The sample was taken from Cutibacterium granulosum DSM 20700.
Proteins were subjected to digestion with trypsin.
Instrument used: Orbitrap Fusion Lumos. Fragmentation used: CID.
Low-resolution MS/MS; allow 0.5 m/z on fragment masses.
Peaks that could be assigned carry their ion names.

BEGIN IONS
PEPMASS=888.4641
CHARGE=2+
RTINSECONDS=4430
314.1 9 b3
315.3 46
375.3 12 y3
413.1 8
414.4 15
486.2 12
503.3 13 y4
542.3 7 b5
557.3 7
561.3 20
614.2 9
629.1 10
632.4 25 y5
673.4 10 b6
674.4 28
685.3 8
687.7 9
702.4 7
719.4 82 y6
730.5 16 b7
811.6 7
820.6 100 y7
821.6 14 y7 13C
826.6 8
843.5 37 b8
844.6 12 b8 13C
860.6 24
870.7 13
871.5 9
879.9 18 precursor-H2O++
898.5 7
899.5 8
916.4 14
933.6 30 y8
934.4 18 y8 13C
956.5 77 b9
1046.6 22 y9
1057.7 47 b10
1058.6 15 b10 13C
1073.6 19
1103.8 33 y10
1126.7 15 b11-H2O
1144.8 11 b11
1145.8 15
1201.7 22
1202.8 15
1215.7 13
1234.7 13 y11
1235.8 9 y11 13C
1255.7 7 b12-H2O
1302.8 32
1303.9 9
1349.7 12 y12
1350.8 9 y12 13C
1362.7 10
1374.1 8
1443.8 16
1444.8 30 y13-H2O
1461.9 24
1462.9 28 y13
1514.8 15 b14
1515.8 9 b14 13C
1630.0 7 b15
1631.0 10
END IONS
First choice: DVVIDMGLLTSEQLDK [0.99]
Modifications: none
Chemical formula: C76H130N18O28S
Monoisotopic mass: 1774.9023 Da
Cleavages seen: 13 of 15
Protein match: Aspartate ammonia-lyase (aspA, U1EXG3)
Species: Cutibacterium granulosum
Precursor neutral mass: 1774.914 Da